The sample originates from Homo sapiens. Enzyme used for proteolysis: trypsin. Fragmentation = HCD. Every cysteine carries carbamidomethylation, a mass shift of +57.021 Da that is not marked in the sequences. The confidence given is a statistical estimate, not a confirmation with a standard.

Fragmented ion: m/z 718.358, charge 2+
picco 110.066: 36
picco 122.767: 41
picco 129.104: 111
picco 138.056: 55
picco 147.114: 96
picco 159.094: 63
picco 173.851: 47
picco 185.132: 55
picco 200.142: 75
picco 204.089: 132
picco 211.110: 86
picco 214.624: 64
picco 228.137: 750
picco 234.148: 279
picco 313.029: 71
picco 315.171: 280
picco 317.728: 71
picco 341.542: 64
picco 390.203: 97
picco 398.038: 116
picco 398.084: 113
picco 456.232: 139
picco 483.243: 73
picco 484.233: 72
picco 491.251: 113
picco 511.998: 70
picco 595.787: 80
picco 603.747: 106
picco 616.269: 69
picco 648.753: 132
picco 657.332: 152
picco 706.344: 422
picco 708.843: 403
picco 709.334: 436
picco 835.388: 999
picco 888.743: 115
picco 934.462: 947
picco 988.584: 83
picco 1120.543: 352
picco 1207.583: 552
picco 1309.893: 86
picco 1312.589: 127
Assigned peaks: no assignments
Best hit: no confident match